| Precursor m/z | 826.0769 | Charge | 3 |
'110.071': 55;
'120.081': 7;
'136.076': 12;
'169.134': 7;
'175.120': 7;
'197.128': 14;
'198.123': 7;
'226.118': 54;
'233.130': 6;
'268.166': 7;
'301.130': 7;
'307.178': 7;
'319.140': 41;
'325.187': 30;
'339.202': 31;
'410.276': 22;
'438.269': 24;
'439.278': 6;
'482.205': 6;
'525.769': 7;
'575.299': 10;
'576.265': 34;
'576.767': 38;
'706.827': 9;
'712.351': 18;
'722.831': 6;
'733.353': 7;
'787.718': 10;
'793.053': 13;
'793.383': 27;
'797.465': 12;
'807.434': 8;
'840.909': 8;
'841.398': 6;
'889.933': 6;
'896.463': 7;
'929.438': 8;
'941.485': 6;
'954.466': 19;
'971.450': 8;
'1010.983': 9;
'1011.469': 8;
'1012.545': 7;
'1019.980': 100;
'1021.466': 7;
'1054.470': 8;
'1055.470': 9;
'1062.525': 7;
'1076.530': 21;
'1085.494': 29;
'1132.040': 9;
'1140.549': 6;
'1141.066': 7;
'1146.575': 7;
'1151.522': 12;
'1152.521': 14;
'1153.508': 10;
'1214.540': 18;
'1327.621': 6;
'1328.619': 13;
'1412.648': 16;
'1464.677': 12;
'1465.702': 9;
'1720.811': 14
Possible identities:
1. VPQIPYGASVHIEPYTELYHY, secure, 99%
Error: -0.9 ppm; Matched intensity: 63%; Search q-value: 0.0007; Protein: Nidogen 1 (Nid1, F1LM84); Residues: 555-575; Protein's organism: Rattus norvegicus; Termini: one end was not made by the enzyme; Residues the ladder does not order: G7-V10, P14-E17, H20-Y21
Fragment annotation:
'110.071': 55 "imm H";
'120.081': 7 "n/a";
'136.076': 12 "imm Y";
'169.134': 7 "a2";
'175.120': 7 "n/a";
'197.128': 14 "b2";
'198.123': 7 "int PQ-CO";
'226.118': 54 "int PQ";
'233.130': 6 "n/a";
'268.166': 7 "n/a";
'301.130': 7 "y2-H2O";
'307.178': 7 "b3-H2O";
'319.140': 41 "y2";
'325.187': 30 "b3";
'339.202': 31 "int PQI";
'410.276': 22 "a4";
'438.269': 24 "b4";
'439.278': 6 "n/a";
'482.205': 6 "y3";
'525.769': 7 "n/a";
'575.299': 10 "b11²⁺";
'576.265': 34 "n/a";
'576.767': 38 "n/a";
'706.827': 9 "n/a";
'712.351': 18 "n/a";
'722.831': 6 "n/a";
'733.353': 7 "n/a";
'787.718': 10 "n/a";
'793.053': 13 "y20³⁺";
'793.383': 27 "y20³⁺ iso1";
'797.465': 12 "n/a";
'807.434': 8 "n/a";
'840.909': 8 "n/a";
'841.398': 6 "n/a";
'889.933': 6 "y15²⁺";
'896.463': 7 "b9-NH3";
'929.438': 8 "n/a";
'941.485': 6 "b17²⁺";
'954.466': 19 "n/a";
'971.450': 8 "y16²⁺";
'1010.983': 9 "y17-H2O²⁺";
'1011.469': 8 "n/a";
'1012.545': 7 "b10";
'1019.980': 100 "y17²⁺";
'1021.466': 7 "n/a";
'1054.470': 8 "n/a";
'1055.470': 9 "n/a";
'1062.525': 7 "n/a";
'1076.530': 21 "y18²⁺";
'1085.494': 29 "y8";
'1132.040': 9 "y19-NH3²⁺";
'1140.549': 6 "y19²⁺";
'1141.066': 7 "n/a";
'1146.575': 7 "n/a";
'1151.522': 12 "n/a";
'1152.521': 14 "n/a";
'1153.508': 10 "n/a";
'1214.540': 18 "y9";
'1327.621': 6 "y10";
'1328.619': 13 "n/a";
'1412.648': 16 "n/a";
'1464.677': 12 "y11";
'1465.702': 9 "n/a";
'1720.811': 14 "n/a"

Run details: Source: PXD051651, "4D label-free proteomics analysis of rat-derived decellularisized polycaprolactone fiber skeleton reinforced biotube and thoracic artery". Origin (species): Rattus norvegicus. Sample conditions: material: decellularized polycaprolactone fiber reinforced biotube. Cleaved with trypsin. The measurements used Orbitrap Fusion as the mass spectrometer and HCD for fragmentation.